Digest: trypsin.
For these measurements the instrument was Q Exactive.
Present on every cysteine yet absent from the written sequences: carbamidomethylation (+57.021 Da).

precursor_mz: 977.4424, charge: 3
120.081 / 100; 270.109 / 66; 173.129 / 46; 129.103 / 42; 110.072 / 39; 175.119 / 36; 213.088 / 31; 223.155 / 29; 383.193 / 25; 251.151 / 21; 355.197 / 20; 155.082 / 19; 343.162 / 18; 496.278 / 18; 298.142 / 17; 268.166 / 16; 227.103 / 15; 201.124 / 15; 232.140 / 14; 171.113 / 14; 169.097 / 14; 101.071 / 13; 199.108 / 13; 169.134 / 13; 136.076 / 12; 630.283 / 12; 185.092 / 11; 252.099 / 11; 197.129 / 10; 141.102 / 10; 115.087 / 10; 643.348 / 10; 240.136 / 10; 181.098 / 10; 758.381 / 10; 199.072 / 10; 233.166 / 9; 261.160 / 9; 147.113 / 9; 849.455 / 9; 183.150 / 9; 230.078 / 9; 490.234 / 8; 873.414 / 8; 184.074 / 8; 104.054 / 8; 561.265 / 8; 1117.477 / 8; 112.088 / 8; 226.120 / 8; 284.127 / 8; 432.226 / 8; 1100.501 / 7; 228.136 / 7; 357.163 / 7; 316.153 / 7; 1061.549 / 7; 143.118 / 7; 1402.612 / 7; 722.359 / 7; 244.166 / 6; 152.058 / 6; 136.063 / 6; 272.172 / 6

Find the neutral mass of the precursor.
2929.305 Da, which is the difference m/z − 1.00728 multiplied by 3.

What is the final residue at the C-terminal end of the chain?
Residue: arginine (R).

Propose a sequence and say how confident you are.
DPGLLFINDLNFAADVEDDKS[Phospho]EAEGR
Estimated probability: 99%
Other contenders: n/a

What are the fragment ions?
immonium R-NH3 = 112.088 | immonium F = 120.081 | y1 = 175.119 | y3^2 = 181.098 | a2 = 185.092 | b2 = 213.088 | y2 = 232.140 | b3-H2O = 252.099 | internal-PGL = 268.166 | b3 = 270.109 | internal-IND = 343.162 | a4 = 355.197 | b4 = 383.193 | y4 = 432.226 | internal-FIND = 490.234 | b5 = 496.278 | y5 = 561.265 | y6-H3PO4 = 630.283 | b6 = 643.348 | y7-H3PO4 = 758.381 | y8-H3PO4 = 873.414 | y10-H3PO4 = 1117.477 | y13-H3PO4 = 1402.612

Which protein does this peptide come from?
Nucleoporin NUP37 (NCU09056, Q7S1U3), residues 709 to 734.

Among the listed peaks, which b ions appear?
b2, b3, b4, b5 and b6.